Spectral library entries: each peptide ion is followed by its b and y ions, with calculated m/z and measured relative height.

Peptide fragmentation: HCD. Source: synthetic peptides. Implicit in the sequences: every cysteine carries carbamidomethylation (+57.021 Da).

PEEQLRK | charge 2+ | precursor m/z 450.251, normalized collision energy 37
'147.113','27' y1
'227.103','28' b2
'303.214','8' y2
'356.145','7' b3
'377.198','4' b6++
'416.298','4' y3
'544.357','21' y4
'673.399','57' y5
'753.389','11' b6
'802.442','100' y6

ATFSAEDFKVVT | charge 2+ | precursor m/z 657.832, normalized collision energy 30
'120.066','74' y1
'173.092','72' b2
'219.134','68' y2
'318.202','4' y3
'320.160','9' b3
'407.193','25' b4
'446.297','32' y4
'478.230','7' b5
'498.256','10' y9++
'499.235','10' b9++
'548.769','6' b10++
'571.790','7' y10++
'593.366','27' y5
'598.303','4' b11++
'607.272','9' b6
'708.393','26' y6
'722.299','19' b7
'837.435','44' y7
'869.368','25' b8
'908.472','47' y8
'995.504','73' y9
'997.463','30' b9
'1096.531','100' b10
'1142.573','22' y10
'1195.599','14' b11

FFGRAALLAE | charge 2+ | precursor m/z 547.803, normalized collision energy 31
'148.060','83' y1
'219.098','84' y2
'295.144','3' b2
'325.674','4' b6++
'332.182','5' y3
'382.216','6' b7++
'438.758','3' b8++
'445.266','2' y4
'508.267','5' b4
'579.304','2' b5
'650.341','16' b6
'763.425','94' b7
'800.462','35' y8
'876.509','100' b8
'947.531','41' y9

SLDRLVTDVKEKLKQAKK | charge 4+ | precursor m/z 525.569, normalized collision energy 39
'147.113','100' y1
'201.123','37' b2
'236.629','6' b4++
'275.208','15' y2
'316.150','6' b3
'346.245','8' y3
'400.599','16' y10+++
'422.292','5' y7++
'472.251','37' b4
'472.624','4' y12+++
'474.303','12' y4
'486.814','18' y8++
'543.342','5' y14+++
'550.861','28' y9++
'585.336','62' b5
'595.375','7' y15+++
'600.395','23' y10++
'602.398','14' y5
'633.718','23' y16+++
'657.909','12' y11++
'671.412','14' y17+++
'684.404','27' b6
'708.433','19' y12++
'715.482','12' y6
'785.452','6' b7
'843.577','11' y7
'900.479','52' b8
'972.620','12' y8

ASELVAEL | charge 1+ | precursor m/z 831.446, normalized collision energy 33
'159.076','16' b2
'261.145','6' y2
'288.119','88' b3
'332.182','5' y3
'401.203','100' b4
'431.250','5' y4
'500.271','26' b5
'571.309','8' b6

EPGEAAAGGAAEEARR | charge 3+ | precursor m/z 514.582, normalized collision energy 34
'175.119','13' y1
'201.632','1' y3++
'266.154','2' y4++
'284.124','4' b3
'366.193','2' y6++
'401.712','3' y7++
'402.257','4' y3
'430.223','7' y8++
'458.733','42' y9++
'494.252','78' y10++
'529.771','96' y11++
'531.300','4' y4
'565.289','100' y12++
'629.810','8' y13++
'658.321','47' y14++
'660.342','2' y5
'706.847','2' y15++
'731.379','2' y6
'859.438','1' y8
'916.460','3' y9
'987.497','1' y10

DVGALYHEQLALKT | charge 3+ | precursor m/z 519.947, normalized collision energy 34
'120.066','15' y1
'215.103','100' b2
'248.160','92' y2
'272.124','31' b3
'343.161','8' b4
'361.245','15' y3
'432.282','8' y4
'470.267','23' y8++
'551.798','23' y9++
'672.370','77' y12++
'802.467','8' y7
'939.526','15' y8

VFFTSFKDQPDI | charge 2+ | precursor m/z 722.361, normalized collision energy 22
'132.102','2' y1
'247.144','100' b2
'344.182','96' y3
'394.213','28' b3
'472.240','3' y4
'495.260','16' b4
'525.759','2' y9++
'550.774','5' b9++
'582.292','5' b5
'587.267','2' y5
'599.293','35' y10++
'656.814','20' b11++
'672.827','10' y11++
'715.362','15' y6
'729.361','3' b6
'857.456','1' b7
'862.430','25' y7
'949.463','38' y8
'972.483','3' b8
'1050.510','45' y9
'1100.541','51' b9
'1197.579','56' y10
'1312.621','4' b11
'1344.647','3' y11